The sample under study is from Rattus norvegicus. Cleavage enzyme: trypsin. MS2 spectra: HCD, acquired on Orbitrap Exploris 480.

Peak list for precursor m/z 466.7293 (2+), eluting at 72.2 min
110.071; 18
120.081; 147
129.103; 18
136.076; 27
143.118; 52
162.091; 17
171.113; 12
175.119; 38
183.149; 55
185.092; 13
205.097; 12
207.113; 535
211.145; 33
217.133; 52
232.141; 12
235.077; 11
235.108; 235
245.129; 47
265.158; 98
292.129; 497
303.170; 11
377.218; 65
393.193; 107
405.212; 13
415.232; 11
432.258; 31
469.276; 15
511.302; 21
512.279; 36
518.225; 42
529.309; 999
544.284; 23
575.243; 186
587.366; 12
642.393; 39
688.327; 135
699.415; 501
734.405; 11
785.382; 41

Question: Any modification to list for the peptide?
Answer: Yes. Modification entry: methylthio (MMTS) blocking on C6.

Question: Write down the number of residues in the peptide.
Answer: Residues: 8.

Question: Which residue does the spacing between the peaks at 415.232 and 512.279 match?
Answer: gap=97.047; residue=proline (P); residue mass=97.053

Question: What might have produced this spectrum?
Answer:
  FPLGPC(+45.99)PR - 0.99

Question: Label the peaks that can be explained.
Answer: {"175.119": "y1", "518.225": "y4", "575.243": "y5", "688.327": "y6", "785.382": "y7", "393.193": "y7^2", "245.129": "b2", "415.232": "b4", "512.279": "b5", "217.133": "a2", "120.081": "imm(F)"}

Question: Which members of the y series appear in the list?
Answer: y1, y4, y5, y6 and y7.